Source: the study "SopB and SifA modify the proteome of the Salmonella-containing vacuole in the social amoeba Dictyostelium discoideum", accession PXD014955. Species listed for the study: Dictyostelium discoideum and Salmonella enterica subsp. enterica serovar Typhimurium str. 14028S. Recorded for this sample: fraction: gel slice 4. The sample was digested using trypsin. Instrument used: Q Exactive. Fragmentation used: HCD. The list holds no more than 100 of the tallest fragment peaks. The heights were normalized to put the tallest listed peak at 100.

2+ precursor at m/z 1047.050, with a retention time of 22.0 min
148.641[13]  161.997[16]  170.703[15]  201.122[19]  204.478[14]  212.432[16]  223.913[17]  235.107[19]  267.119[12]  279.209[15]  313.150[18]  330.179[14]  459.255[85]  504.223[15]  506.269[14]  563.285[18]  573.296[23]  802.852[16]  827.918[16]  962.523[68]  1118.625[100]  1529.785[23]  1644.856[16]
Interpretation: FSLTDPTNVGVYLLNPAGSK
Estimated confidence: 90%
Also possible: none
Modifications: none
Elemental formula: C95H149N23O30
Calculated monoisotopic mass: 2092.0841 Da
Share of listed intensity explained: 62%
Cleavages seen: 6 of 19
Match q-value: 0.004
Source protein: Lysosome membrane protein 2-B (lmpB, Q9BKJ9)
Residues: 257-276
Peak assignments:
- y11, 1118.625
- y5, 459.255
- y9, 962.523
- y6, 573.296
- b2, 235.107
- internal-SL, 201.122
- internal-PTN, 313.150
- y16, 1644.856
- b3-H2O, 330.179